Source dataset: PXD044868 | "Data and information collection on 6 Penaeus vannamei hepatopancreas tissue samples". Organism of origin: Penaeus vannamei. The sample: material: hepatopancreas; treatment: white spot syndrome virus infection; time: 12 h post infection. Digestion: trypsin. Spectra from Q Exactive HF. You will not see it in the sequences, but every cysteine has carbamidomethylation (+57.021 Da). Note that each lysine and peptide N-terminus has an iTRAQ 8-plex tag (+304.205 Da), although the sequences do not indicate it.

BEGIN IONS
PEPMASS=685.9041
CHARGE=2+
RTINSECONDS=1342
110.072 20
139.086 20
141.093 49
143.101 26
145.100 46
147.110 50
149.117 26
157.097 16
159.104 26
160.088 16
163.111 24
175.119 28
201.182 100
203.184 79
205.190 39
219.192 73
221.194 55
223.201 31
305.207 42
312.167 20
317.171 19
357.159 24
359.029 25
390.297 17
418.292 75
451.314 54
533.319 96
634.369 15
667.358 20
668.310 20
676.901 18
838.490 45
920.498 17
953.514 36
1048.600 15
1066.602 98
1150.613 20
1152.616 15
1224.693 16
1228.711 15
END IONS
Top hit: LDTGTQK
Match probability: 95%
Also possible: none
Calculated mass: 1369.8027 Da
Mass error: -6.6 ppm
Intensity explained: 26%
Bonds covered: 4 of 6
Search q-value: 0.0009
Species: Penaeus vannamei
Neutral mass: 1369.794 Da
Residues the ladder does not order: G4-Q6
Annotation: 390.297 = a1; 418.292 = b1; 451.314 = y1; 533.319 = b2; 634.369 = b3; 676.901 = p-H2O²⁺; 838.490 = y5; 920.498 = b6; 953.514 = y6